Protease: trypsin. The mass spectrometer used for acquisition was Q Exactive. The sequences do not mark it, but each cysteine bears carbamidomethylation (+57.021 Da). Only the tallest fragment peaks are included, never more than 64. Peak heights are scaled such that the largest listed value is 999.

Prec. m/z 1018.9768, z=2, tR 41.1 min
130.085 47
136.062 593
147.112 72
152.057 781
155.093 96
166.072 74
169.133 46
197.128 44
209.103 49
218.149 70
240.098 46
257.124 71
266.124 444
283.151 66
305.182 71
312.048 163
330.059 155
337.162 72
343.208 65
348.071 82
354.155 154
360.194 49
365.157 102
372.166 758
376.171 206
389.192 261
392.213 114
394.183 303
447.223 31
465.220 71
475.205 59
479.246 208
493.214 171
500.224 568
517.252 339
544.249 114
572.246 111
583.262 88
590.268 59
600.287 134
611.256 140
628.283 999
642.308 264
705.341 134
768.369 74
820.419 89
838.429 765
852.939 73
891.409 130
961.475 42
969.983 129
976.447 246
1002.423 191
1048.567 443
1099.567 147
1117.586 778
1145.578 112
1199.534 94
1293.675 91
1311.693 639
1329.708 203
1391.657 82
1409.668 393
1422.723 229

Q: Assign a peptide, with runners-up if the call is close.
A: YAHQQPPS[Phospho]PLPVYSSSAK (secure, 99%)

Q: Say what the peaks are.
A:
m/z 147.11: y1
m/z 218.15: y2
m/z 305.18: y3
m/z 392.21: y4
m/z 479.25: y5
m/z 642.31: y6
m/z 838.43: y8
m/z 1048.57: y10
m/z 1409.67: y13
m/z 705.34: y13(2+)
m/z 372.17: b3
m/z 500.22: b4
m/z 628.28: b5
m/z 130.09: y1-NH3
m/z 820.42: y8-H2O
m/z 1117.59: y11-H3PO4
m/z 1311.69: y13-H3PO4
m/z 1391.66: y13-H2O
m/z 852.94: y16-H3PO4(2+)
m/z 354.16: b3-H2O
m/z 611.26: b5-NH3
m/z 891.41: b8-H3PO4
m/z 600.29: a5
m/z 969.98: precursor-H3PO4(2+)
m/z 169.13: internal PV-CO
m/z 197.13: internal PV
m/z 209.10: internal AH
m/z 257.12: internal QQ
m/z 266.12: internal HQ
m/z 337.16: internal AHQ
m/z 360.19: internal PVY
m/z 394.18: internal HQQ
m/z 447.22: internal PVYS
m/z 465.22: internal AHQQ
m/z 572.25: internal PPS[Phospho]PL